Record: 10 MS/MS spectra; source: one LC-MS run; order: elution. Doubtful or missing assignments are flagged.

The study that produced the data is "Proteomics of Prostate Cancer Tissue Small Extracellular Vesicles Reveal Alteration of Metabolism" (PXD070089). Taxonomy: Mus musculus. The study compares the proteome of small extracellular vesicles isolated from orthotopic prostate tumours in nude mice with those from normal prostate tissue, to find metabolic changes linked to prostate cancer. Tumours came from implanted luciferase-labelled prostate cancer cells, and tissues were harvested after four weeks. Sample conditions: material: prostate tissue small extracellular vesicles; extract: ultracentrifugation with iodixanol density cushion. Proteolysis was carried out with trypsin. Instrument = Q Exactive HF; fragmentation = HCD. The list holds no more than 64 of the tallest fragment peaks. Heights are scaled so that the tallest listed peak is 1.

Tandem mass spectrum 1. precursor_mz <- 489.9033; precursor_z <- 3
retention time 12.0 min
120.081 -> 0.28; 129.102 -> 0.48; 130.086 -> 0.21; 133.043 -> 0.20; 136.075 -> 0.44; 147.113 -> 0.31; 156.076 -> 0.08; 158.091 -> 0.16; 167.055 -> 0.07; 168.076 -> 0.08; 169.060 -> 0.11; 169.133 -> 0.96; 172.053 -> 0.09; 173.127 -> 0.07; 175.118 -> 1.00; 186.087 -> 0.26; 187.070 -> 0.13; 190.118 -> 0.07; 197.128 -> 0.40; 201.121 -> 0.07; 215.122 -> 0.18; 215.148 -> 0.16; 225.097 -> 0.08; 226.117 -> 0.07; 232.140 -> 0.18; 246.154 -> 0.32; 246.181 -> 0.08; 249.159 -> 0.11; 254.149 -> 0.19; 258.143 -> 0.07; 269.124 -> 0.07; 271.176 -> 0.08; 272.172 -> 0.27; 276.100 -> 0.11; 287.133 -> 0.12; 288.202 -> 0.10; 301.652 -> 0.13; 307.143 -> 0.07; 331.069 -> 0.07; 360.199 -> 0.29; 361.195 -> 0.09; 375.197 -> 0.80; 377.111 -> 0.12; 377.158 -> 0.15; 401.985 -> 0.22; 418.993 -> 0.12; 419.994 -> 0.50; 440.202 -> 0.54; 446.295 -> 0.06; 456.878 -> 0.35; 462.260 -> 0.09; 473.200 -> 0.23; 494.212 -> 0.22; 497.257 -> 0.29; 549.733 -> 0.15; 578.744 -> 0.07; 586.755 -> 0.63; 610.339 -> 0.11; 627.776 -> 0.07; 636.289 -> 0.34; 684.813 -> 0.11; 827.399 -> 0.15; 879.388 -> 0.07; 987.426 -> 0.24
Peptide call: VPVGQC[Carbamidomethyl]GC[Carbamidomethyl]LHQGR
Probability correct: 0.99
Could also be: none in contention
Neutral mass: 1466.688 Da
Peak annotations: 133.043: Imm-C(cam) | 158.091: y1-NH3 | 169.133: a2 | 175.118: y1 | 197.128: b2 | 232.140: y2 | 254.149: int. PVG | 360.199: y3 | 456.878: y12 3+ | 494.212: y8 2+ | 497.257: y4 | 549.733: y9-NH3 2+ | 586.755: y10 2+ | 610.339: y5 | 627.776: y11-NH3 2+ | 636.289: y11 2+ | 684.813: y12 2+ | 827.399: y7 | 987.426: y8

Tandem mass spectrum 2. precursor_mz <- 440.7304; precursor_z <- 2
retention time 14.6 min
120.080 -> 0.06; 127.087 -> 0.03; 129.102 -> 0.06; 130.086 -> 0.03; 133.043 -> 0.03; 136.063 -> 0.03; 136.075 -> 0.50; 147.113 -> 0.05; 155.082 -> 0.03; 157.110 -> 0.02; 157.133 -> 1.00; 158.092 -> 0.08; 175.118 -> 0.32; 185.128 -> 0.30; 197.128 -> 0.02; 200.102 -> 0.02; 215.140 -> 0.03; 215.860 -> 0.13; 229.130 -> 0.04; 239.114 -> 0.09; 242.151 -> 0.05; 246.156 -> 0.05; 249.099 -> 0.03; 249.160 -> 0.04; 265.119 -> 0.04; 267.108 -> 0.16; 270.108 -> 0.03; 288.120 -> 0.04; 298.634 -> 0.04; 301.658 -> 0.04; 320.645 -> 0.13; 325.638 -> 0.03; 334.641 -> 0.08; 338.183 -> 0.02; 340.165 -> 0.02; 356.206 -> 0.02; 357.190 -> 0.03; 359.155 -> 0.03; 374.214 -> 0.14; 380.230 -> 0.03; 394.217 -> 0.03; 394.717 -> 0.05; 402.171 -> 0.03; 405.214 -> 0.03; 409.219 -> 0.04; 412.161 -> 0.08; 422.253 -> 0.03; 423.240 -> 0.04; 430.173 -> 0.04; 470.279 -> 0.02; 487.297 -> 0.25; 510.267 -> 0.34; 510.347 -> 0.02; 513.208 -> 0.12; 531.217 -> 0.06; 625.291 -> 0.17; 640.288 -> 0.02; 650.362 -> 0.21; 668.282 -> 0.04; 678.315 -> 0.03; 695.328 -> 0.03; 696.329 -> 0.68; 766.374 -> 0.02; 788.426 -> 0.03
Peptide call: AIADTAYR
Probability correct: 0.99
Could also be: none in contention
Neutral mass: 879.446 Da
Peak annotations: 136.075: Imm-Y | 157.133: a2 | 158.092: y1-NH3 | 175.118: y1 | 185.128: b2 | 270.108: int. ADT-H2O | 288.120: int. ADT | 338.183: y2 | 359.155: int. ADTA | 405.214: y7 2+ | 409.219: y3 | 510.267: y4 | 625.291: y5 | 678.315: y6-H2O | 696.329: y6

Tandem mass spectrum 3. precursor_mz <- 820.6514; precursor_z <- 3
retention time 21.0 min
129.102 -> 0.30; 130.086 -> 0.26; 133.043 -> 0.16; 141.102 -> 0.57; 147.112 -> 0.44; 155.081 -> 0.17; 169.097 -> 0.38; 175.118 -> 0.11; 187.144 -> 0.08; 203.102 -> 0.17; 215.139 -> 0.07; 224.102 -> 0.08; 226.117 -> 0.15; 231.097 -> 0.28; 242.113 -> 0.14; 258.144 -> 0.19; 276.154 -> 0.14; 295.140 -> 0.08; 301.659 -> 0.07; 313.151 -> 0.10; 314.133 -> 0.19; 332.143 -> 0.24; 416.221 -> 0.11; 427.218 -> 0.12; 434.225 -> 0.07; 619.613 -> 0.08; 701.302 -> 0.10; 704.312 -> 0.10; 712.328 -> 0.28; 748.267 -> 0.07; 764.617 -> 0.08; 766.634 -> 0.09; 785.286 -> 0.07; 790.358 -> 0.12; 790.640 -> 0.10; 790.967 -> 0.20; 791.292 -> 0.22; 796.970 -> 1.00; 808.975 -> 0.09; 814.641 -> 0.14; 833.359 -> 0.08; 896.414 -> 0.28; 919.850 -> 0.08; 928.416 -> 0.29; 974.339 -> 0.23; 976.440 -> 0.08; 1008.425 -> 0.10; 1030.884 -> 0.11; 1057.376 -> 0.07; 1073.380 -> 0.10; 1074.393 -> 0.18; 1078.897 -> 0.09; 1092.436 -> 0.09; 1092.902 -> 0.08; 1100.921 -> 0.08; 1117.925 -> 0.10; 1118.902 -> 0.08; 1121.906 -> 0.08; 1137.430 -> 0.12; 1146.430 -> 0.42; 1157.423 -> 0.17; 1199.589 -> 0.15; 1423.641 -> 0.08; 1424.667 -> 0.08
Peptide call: APGSSLGC[Carbamidomethyl]GEGC[Carbamidomethyl]GPQGC[Carbamidomethyl]PVC[Carbamidomethyl]SAEK + a calcium ion in place of two protons (+37.947 Da) (site open)
Probability correct: 0.40
Could also be: none in contention
Neutral mass: 2458.932 Da
Peak annotations: 129.102: y1-H2O | 130.086: y1-NH3 | 133.043: Imm-C(cam) | 141.102: a2 | 147.112: y1 | 169.097: b2 | 224.102: int. PGS-H2O | 226.117: b3 | 242.113: int. PGS | 258.144: y2-H2O | 276.154: y2 | 295.140: b4-H2O | 313.151: b4 | 416.221: y4-H2O | 434.225: y4 | 764.617: y22 3+ | 796.970: y23 3+ | 814.641: p-H2O 3+ | 974.339: y18 2+ | 1030.884: y19 2+ | 1074.393: y20 2+ | 1117.925: y21 2+ | 1137.430: y22-H2O 2+ | 1146.430: y22 2+

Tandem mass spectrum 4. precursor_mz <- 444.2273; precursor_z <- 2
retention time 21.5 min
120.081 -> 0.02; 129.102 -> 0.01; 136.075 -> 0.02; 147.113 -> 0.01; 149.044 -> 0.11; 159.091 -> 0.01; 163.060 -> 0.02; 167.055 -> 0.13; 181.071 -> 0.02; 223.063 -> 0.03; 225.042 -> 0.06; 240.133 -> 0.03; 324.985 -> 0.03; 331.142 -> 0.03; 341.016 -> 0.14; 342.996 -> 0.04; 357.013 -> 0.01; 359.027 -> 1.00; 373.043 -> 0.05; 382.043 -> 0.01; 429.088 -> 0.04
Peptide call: PMHDFLK
Probability correct: 0.30
Could also be: none in contention
Neutral mass: 886.440 Da
Peak annotations: 120.081: Imm-F | 129.102: y1-H2O | 147.113: y1

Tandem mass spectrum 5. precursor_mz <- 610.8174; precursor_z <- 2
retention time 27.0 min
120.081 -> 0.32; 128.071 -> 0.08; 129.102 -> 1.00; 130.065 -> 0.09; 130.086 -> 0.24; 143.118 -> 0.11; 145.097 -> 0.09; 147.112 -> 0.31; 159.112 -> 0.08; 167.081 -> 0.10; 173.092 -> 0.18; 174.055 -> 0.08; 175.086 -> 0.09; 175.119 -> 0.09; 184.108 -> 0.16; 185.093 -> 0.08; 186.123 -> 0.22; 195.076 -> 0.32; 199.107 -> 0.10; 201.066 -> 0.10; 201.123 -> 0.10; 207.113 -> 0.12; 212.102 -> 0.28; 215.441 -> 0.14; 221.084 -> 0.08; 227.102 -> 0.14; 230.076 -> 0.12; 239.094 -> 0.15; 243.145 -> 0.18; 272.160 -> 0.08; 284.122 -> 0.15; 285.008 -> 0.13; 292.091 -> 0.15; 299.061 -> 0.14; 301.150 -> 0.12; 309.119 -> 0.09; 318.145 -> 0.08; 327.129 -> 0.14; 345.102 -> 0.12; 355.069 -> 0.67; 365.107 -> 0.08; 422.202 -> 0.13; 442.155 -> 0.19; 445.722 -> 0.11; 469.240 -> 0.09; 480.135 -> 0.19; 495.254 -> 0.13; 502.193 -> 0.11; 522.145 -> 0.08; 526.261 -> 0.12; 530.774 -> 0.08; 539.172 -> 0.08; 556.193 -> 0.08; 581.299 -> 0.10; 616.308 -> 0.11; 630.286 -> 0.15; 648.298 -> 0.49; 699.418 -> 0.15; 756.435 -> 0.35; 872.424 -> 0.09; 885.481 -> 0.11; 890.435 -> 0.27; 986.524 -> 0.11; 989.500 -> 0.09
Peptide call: FSTEGPNLVTR
Probability correct: 0.90
Could also be: none in contention
Neutral mass: 1219.620 Da
Peak annotations: 120.081: Imm-F | 175.119: y1 | 207.113: a2 | 318.145: b3-H2O | 699.418: y6 | 756.435: y7 | 885.481: y8 | 986.524: y9

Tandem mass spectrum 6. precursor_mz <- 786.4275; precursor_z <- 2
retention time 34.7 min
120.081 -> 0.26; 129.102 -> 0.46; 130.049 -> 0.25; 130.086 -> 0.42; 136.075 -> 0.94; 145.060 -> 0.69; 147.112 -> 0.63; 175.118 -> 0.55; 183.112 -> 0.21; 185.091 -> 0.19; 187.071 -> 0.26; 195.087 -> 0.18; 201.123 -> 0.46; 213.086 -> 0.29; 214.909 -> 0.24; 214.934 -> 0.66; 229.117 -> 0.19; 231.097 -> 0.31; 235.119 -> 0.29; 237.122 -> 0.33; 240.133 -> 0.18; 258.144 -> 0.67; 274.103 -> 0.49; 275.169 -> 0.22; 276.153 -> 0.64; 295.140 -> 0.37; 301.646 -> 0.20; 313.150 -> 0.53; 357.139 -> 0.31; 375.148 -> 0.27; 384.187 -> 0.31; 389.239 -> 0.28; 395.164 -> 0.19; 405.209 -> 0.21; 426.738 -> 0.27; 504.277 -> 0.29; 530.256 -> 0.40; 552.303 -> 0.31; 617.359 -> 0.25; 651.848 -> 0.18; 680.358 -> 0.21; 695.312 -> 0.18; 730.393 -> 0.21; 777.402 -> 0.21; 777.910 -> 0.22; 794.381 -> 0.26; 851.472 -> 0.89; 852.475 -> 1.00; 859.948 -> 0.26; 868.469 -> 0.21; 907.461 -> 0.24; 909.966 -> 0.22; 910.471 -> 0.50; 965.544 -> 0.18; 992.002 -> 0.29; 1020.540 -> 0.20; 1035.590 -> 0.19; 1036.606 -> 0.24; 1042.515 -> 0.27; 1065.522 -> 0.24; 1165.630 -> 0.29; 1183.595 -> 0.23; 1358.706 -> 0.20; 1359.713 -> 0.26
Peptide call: EVNTNHVLIYIEK
Probability correct: 0.99
Could also be: none in contention
Neutral mass: 1570.840 Da
Peak annotations: 129.102: y1-H2O | 130.086: y1-NH3 | 136.075: Imm-Y | 147.112: y1 | 201.123: a2 | 229.117: b2 | 258.144: y2-H2O | 276.153: y2 | 389.239: y3 | 552.303: y4 | 695.312: b6 | 777.910: p-NH3 2+ | 794.381: b7 | 907.461: b8 | 1020.540: b9 | 1183.595: b10

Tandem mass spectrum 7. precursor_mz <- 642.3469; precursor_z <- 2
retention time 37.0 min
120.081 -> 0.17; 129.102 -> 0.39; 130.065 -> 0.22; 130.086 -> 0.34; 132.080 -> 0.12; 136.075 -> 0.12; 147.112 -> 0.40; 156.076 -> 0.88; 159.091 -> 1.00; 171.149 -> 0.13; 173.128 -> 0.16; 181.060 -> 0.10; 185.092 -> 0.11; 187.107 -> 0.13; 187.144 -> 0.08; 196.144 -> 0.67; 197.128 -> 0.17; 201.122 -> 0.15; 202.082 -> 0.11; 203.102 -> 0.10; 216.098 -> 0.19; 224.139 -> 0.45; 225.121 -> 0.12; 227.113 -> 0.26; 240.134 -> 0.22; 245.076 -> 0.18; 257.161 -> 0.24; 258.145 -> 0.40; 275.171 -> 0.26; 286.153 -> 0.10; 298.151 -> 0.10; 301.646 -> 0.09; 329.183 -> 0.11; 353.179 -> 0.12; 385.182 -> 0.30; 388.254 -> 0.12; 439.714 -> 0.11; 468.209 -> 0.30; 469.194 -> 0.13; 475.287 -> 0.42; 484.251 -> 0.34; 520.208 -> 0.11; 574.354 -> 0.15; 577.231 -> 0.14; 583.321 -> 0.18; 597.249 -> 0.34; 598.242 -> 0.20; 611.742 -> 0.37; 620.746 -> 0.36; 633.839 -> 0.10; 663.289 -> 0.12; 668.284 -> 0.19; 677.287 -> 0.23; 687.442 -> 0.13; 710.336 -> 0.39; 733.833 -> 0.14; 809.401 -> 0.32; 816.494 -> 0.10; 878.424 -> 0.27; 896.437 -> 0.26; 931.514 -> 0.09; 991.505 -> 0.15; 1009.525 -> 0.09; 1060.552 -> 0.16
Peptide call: QLE[Dehydrated]DELVSLQK
Probability correct: 0.50
Could also be: none in contention
Neutral mass: 1282.679 Da
Peak annotations: 129.102: y1-H2O | 130.086: y1-NH3 | 147.112: y1 | 224.139: b2-H2O | 225.121: b2-NH3 | 257.161: y2-H2O | 258.145: y2-NH3 | 275.171: y2 | 329.183: int. SLQ | 353.179: b3 | 388.254: y3 | 468.209: b4 | 469.194: int. LE[Dehydrated]DE | 475.287: y4 | 574.354: y5 | 597.249: b5 | 633.839: p-NH3 2+ | 687.442: y6 | 710.336: b6 | 809.401: b7 | 816.494: y7 | 878.424: b8-H2O | 896.437: b8 | 931.514: y8 | 991.505: b9-H2O | 1009.525: b9

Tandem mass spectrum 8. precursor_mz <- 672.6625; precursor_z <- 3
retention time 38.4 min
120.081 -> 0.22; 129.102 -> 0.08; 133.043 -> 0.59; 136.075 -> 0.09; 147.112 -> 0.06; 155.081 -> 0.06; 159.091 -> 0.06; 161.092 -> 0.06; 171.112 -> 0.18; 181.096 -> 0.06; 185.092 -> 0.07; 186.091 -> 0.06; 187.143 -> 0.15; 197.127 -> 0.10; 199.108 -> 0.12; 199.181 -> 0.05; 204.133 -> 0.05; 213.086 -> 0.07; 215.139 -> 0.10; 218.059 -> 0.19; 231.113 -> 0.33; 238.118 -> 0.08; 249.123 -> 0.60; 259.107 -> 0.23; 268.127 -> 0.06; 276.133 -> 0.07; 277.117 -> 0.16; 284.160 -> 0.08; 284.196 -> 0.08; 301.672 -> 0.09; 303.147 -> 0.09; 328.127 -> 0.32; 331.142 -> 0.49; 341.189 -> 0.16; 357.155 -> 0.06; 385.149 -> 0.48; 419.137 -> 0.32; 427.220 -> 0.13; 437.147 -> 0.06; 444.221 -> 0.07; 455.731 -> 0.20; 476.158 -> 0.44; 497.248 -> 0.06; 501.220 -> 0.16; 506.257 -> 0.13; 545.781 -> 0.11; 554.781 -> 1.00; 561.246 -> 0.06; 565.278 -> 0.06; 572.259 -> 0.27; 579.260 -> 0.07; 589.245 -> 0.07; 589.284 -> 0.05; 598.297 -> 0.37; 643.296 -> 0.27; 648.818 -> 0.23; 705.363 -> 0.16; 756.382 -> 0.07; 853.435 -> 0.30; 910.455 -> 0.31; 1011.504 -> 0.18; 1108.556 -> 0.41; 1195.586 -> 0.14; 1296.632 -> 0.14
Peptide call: EFC[Carbamidomethyl]GLITSPTGPLAAC[Carbamidomethyl]H[Carbamidomethyl]K
Probability correct: 0.75
Could also be: none in contention
Neutral mass: 2014.966 Da
Peak annotations: 120.081: Imm-F | 129.102: y1-H2O | 133.043: Imm-C(cam) | 147.112: y1 | 155.081: int. GP | 171.112: int. GL | 181.096: int. PT-H2O | 185.092: int. SP | 187.143: int. IT-CO | 197.127: int. IT-H2O | 199.108: int. PT | 215.139: int. IT | 218.059: int. C[Carbamidomethyl]G | 249.123: a2 | 259.107: b2-H2O | 277.117: b2 | 284.196: int. GLI | 331.142: int. C[Carbamidomethyl]GL | 341.189: y2 | 419.137: b3-H2O | 427.220: y7 2+ | 437.147: b3 | 455.731: y8 2+ | 476.158: b4-H2O | 497.248: y9-H2O 2+ | 501.220: y3 | 506.257: y9 2+ | 545.781: y10-H2O 2+ | 554.781: y10 2+ | 572.259: y4 | 589.245: b5-H2O | 598.297: y11 2+ | 643.296: y5 | 648.818: y12 2+ | 705.363: y13 2+ | 756.382: y6 | 853.435: y7 | 910.455: y8 | 1011.504: y9 | 1108.556: y10 | 1195.586: y11 | 1296.632: y12

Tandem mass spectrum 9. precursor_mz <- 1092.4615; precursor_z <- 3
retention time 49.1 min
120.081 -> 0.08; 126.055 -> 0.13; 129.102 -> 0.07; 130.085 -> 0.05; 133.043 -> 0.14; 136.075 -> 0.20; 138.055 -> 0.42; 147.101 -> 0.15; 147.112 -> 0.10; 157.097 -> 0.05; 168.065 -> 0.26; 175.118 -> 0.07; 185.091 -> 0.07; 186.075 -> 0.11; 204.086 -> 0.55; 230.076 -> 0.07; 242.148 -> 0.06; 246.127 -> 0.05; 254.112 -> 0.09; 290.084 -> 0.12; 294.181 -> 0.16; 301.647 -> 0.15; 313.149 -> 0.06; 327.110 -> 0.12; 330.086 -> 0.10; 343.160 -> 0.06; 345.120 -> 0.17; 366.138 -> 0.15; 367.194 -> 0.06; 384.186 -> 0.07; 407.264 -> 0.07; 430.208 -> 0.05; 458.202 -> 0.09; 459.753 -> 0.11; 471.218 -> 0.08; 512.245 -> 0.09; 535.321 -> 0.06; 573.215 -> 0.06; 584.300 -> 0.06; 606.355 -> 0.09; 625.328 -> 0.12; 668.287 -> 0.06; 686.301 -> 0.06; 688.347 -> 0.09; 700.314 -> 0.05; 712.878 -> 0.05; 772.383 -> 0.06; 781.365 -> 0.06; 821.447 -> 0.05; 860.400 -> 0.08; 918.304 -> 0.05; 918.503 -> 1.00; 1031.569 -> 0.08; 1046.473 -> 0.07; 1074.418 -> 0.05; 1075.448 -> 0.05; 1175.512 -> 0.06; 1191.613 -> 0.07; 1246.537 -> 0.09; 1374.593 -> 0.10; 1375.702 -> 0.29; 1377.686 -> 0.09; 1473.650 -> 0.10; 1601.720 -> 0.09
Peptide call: VN[Deamidated]DQDLLC[Carbamidomethyl]DDGC[Carbamidomethyl]YGNC[Carbamidomethyl]PSC[Carbamidomethyl]IPSQAQLFK
Probability correct: 0.75
Could also be: VNDQ[Deamidated]DLLC[Carbamidomethyl]DDGC[Carbamidomethyl]YGNC[Carbamidomethyl]PSC[Carbamidomethyl]IPSQAQLFK 0.10
Neutral mass: 3274.363 Da
Peak annotations, assuming the first: 120.081: Imm-F | 129.102: y1-H2O | 130.085: y1-NH3 | 133.043: Imm-C(cam) | 136.075: Imm-Y | 147.112: y1 | 294.181: y2 | 313.149: int. PSQ | 327.110: int. C[Carbamidomethyl]PS-H2O | 345.120: int. C[Carbamidomethyl]PS | 384.186: int. PSQA | 407.264: y3 | 458.202: int. PSC[Carbamidomethyl]I | 459.753: y8 2+ | 512.245: int. PSQAQ | 535.321: y4 | 573.215: b5 | 606.355: y5 | 625.328: int. PSQAQL | 668.287: b6-H2O | 686.301: b6 | 688.347: y12 2+ | 781.365: b7-H2O | 821.447: y7 | 918.503: y8 | 1031.569: y9 | 1191.613: y10 | 1375.702: y12

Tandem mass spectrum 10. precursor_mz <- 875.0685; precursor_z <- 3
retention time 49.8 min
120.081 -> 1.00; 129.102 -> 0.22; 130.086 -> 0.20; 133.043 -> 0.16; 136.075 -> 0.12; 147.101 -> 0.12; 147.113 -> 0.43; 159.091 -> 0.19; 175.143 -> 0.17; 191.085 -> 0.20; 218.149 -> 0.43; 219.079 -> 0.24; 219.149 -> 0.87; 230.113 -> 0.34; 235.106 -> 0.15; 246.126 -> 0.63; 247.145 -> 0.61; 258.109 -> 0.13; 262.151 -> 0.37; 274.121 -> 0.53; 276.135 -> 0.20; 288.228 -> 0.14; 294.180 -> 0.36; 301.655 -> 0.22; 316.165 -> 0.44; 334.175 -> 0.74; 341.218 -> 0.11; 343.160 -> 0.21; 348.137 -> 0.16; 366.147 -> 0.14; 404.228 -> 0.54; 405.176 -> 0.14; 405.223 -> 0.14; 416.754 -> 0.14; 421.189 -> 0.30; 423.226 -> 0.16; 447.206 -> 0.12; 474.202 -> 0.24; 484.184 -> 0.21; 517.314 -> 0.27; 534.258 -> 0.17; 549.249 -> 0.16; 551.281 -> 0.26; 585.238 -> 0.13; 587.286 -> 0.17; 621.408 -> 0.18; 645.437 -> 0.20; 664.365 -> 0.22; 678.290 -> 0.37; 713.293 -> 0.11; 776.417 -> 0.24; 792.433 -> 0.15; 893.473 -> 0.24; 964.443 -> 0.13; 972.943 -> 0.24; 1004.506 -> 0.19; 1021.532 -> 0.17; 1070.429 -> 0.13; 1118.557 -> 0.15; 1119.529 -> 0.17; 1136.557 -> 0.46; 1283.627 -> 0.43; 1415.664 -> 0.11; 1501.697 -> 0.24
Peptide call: C[Carbamidomethyl]LFQEPPC[Carbamidomethyl]ETQNNEVC[Carbamidomethyl]VLWAK as its M+1 isotope
Probability correct: 0.98
Could also be: none in contention
Neutral mass: 2622.184 Da (M+1 peak)
Peak annotations: 120.081: Imm-F | 129.102: y1-H2O | 130.086: y1-NH3 | 133.043: a1 | 147.113: y1 | 159.091: Imm-W | 218.149: y2 | 246.126: a2 | 274.121: b2 | 343.160: int. NEV | 404.228: y3 | 405.176: int. FQE | 421.189: b3 | 484.184: int. EPPC[Carbamidomethyl] | 517.314: y4 | 549.249: b4 | 551.281: y9-NH3 2+ | 678.290: b5 | 713.293: int. PPC[Carbamidomethyl]ETQ | 776.417: y6 | 964.443: y16-NH3 2+ | 972.943: y16 2+ | 1004.506: y8 | 1118.557: y9